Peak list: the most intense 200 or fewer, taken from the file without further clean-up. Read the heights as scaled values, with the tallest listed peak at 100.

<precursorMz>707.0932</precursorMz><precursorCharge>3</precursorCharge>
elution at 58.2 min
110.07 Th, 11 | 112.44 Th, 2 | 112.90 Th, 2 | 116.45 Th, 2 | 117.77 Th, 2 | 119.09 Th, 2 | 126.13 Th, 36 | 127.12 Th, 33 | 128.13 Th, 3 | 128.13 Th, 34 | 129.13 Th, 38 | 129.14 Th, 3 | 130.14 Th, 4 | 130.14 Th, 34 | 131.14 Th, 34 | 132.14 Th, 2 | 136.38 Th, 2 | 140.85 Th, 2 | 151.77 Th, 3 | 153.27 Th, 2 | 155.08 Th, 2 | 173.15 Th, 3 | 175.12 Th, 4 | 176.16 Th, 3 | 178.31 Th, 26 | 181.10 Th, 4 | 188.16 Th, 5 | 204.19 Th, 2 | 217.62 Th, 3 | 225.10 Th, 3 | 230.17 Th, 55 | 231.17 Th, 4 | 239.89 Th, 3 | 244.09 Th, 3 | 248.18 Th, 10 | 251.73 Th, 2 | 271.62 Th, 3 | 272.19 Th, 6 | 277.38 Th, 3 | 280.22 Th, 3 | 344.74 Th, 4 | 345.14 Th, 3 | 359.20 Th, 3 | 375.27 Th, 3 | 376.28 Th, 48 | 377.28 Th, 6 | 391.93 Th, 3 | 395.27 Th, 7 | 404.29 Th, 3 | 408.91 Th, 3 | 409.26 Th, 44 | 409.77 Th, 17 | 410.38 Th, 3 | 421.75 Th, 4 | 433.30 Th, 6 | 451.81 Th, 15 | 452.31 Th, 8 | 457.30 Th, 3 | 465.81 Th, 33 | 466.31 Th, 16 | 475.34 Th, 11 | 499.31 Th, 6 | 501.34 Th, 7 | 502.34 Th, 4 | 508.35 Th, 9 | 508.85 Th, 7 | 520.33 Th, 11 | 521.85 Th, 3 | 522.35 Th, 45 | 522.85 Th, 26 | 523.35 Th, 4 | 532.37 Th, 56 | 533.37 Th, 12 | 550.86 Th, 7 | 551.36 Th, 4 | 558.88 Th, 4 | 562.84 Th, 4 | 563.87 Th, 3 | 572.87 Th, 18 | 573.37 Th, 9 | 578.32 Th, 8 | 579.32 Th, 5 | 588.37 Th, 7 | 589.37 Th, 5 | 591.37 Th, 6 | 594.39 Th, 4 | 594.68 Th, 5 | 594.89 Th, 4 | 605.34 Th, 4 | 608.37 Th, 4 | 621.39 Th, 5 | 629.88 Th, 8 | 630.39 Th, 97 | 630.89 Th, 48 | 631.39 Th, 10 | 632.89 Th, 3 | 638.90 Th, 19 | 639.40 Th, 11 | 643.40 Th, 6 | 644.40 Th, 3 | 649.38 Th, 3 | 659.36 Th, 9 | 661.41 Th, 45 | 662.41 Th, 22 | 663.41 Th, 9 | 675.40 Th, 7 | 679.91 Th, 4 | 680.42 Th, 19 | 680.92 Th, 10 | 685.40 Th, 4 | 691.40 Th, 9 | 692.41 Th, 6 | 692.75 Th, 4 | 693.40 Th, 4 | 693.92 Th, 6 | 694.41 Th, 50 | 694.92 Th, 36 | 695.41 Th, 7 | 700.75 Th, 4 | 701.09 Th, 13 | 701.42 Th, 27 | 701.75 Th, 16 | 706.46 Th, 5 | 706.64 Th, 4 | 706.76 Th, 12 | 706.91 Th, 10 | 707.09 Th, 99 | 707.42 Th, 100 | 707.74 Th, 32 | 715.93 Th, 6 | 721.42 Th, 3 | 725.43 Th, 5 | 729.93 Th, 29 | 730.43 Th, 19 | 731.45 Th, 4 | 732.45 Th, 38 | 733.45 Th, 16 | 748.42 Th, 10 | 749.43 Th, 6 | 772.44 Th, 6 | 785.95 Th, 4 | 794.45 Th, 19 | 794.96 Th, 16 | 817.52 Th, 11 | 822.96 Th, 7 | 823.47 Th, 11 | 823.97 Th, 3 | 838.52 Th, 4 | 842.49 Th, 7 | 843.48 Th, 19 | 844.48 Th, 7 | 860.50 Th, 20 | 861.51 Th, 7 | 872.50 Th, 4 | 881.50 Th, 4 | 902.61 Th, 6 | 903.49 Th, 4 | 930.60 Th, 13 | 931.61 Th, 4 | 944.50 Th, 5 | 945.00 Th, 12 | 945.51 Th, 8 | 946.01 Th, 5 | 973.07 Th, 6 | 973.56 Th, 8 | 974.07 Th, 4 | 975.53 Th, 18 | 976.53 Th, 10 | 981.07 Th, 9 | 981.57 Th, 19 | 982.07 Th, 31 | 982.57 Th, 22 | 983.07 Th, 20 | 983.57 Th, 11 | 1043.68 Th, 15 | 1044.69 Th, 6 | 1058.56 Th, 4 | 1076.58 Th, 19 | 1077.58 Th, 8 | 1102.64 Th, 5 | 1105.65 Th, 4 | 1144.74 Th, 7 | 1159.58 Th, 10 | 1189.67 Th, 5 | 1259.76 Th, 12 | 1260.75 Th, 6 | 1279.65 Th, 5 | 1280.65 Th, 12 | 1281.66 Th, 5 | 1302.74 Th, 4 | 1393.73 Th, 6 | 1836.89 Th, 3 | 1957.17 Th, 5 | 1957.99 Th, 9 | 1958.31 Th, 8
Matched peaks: 376.28 -> y1 +K[TMT6plex], 475.34 -> y2 +V, 532.37 -> y3 +G, 661.41 -> y4 +E, 732.45 -> y5 +A, 860.50 -> y6 +Q, 975.53 -> y7 +D, 1076.58 -> y8 +T, 1189.67 -> y9 +L, 1302.74 -> y10 +L, 344.74 -> b2++ +[TMT6plex]-K[TMT6plex]T, 817.52 -> b3 +E, 409.26 -> b3++, 930.60 -> b4 +L, 465.81 -> b4++, 1043.68 -> b5 +L, 522.35 -> b5++, 1144.74 -> b6 +T, 572.87 -> b6++, 1259.76 -> b7 +D, 630.39 -> b7++, 694.41 -> b8++ +Q, 729.93 -> b9++ +A, 794.45 -> b10++ +E, 822.96 -> b11++ +G, 872.50 -> b12++ +V, 643.40 -> y4-H2O, 842.49 -> y6-H2O, 843.48 -> y6-NH3, 421.75 -> y6-H2O++, 1058.56 -> y8-H2O, 563.87 -> b6-H2O++, 685.40 -> b8-H2O++, 721.42 -> b9-NH3++, 785.95 -> b10-NH3++, 902.61 -> a4, 701.09 -> parent-H2O+++, 701.42 -> parent-NH3+++, 707.09 -> parent+++, 244.09 -> int DQ, 345.14 -> int TDQ, 230.17 -> whole tag, 126.13 -> reporter, 127.12 -> reporter, 128.13 -> reporter, 128.13 -> reporter, 129.13 -> reporter, 129.14 -> reporter, 130.14 -> reporter, 130.14 -> reporter, 131.14 -> reporter, 132.14 -> reporter isotope, 231.17 -> whole tag isotope, 377.28 -> y1 isotope, 409.77 -> b3++ isotope, 466.31 -> b4++ isotope, 522.85 -> b5++ isotope, 523.35 -> b5++ 2nd isotope, 533.37 -> y3 isotope, 573.37 -> b6++ isotope, 630.89 -> b7++ isotope, 631.39 -> b7++ 2nd isotope, 644.40 -> y4-H2O isotope, 694.92 -> b8++ isotope, 695.41 -> b8++ 2nd isotope, 701.75 -> parent-NH3+++ isotope, 707.42 -> parent+++ isotope, 730.43 -> b9++ isotope, 733.45 -> y5 isotope, 794.96 -> b10++ isotope, 823.47 -> b11++ isotope, 823.97 -> b11++ 2nd isotope, 844.48 -> y6-NH3 isotope, 861.51 -> y6 isotope, 931.61 -> b4 isotope, 976.53 -> y7 isotope, 1044.69 -> b5 isotope, 1077.58 -> y8 isotope, 1260.75 -> b7 isotope
Likeliest peptide: [TMT6plex]-K[TMT6plex]TELLTDQAEGVK[TMT6plex] - 99%
PTMs: a TMT 6/10/11-plex tag on the N-terminus, a TMT 6/10/11-plex tag on K1 and a TMT 6/10/11-plex tag on K13
Calculated monoisotopic mass: 2118.2505 Da
Error: +3.4 ppm
Residues whose order the peaks leave open: K1-T2
Apparently also in the isolation window: [TMT6plex]-DSNLLGDSQPTVAASGK[TMT6plex], 3+, precursor 706.72. Ions: 433.30 -> y2, 520.33 -> y3, 591.37 -> y4, 659.36 -> b4, 662.41 -> y5, 772.44 -> b5, 1159.58 -> b9

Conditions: Species sampled: Arabidopsis thaliana. Sample details: strain: Col-4; material: seedlings; genotype: wild type; medium: half-strength Murashige and Skoog, 1% sucrose, agar; fraction: 5. For digestion, trypsin was used. Instrument used: Orbitrap Fusion Lumos. Fragmentation used: HCD.